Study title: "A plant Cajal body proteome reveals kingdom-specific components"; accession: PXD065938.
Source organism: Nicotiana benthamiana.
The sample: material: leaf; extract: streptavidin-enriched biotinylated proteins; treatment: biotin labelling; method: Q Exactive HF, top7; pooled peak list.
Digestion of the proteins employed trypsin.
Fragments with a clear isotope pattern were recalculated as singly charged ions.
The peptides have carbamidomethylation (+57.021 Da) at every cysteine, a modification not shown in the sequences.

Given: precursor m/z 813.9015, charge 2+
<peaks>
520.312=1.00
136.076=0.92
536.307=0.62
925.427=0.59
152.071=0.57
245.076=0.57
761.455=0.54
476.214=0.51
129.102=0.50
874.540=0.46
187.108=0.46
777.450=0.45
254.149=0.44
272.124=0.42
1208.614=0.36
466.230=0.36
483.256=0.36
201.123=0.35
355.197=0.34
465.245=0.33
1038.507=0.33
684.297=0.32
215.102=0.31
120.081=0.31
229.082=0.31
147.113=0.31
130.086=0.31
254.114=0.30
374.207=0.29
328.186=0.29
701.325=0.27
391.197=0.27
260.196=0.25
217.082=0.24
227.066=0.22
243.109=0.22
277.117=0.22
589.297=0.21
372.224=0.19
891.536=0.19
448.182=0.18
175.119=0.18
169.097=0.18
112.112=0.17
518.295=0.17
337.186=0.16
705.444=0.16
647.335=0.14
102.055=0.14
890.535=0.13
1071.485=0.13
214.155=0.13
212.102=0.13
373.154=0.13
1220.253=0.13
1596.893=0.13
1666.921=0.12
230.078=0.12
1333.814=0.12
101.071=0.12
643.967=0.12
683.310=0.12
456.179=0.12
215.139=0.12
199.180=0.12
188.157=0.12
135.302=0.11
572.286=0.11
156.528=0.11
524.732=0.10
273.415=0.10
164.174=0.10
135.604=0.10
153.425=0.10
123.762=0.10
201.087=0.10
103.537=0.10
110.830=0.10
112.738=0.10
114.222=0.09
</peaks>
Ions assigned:
- y_1 +K, 147.113
- y_6, 647.335
- y_8 +YD, 925.427
- y_9 +I, 1038.507
- y_11 +GL, 1208.614
- b_2 +[Delta:H(2)C(2)]-ST, 215.102
- b_3 +G, 272.124
- b_5 +FG, 476.214
- b_6 +L, 589.297
- y_1-H2O, 129.102
- y_1-NH3, 130.086
- y_2-NH3, 201.123
- b_3-H2O, 254.114
- a_2, 187.108
- immonium E, 102.055
- immonium F, 120.081
- immonium Y, 136.076
Potential peptides:
- [Delta:H(2)C(2)]-STGFGLIYDSVENAK (prob. 0.85)
- anything else (prob. 0.15)
Modifications: an acetaldehyde adduct on the N-terminus
Monoisotopic mass: 1625.7937 Da
Precursor mass error: -3.2 ppm
Backbone bonds with an ion: 8 of 14
Residues the ladder does not order: S1-T2, Y8-D9, S10-A14